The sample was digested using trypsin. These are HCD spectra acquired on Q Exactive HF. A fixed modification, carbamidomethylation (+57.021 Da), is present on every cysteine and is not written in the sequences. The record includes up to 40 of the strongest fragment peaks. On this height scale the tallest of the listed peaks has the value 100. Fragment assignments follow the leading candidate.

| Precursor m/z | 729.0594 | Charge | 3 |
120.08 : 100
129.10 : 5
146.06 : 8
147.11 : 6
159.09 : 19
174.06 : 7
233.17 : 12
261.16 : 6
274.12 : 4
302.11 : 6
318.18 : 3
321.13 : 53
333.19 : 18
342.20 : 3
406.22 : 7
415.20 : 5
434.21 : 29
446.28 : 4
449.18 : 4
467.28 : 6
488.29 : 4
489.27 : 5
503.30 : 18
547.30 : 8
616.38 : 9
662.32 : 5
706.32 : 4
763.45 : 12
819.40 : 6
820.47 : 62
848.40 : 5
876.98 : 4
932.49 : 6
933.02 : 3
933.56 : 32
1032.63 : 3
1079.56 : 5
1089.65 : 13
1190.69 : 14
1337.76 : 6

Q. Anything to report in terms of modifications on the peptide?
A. Yes, the following: acetylation on the N-terminus.

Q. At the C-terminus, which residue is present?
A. Lysine [K].

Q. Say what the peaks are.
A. 147.11: y1, 333.19: y2, 446.28: y3, 503.30: y4, 616.38: y5, 763.45: y6, 820.47: y7, 933.56: y8, 467.28: y8^2, 1032.63: y9, 1089.65: y10, 1190.69: y11, 1337.76: y12, 933.02: y16^2, 174.06: b1, 321.13: b2, 434.21: b3, 547.30: b4, 662.32: b5, 848.40: b6, 129.10: y1-H2O, 146.06: a1, 406.22: a3, 233.17: internal FI-CO, 261.16: internal FI, 274.12: internal DW-CO, 302.11: internal DW, 318.18: internal LGF, 342.20: internal ILD, 415.20: internal LDW, 449.18: internal DWF, 489.27: internal FILD, 120.08: imm(F), 159.09: imm(W)

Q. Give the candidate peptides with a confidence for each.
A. [+42.0106]-MFILDWFTGVLGFLGLWK
Match confidence: secure
Alternative assignments: -

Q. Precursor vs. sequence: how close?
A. Against the calculated m/z of 729.0567, the error is +3.7 ppm.

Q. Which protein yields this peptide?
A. small monomeric GTPase (101735890, A0A8R1WN97), residues 1 to 18.

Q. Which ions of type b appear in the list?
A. b1, b2, b3, b4, b5 and b6.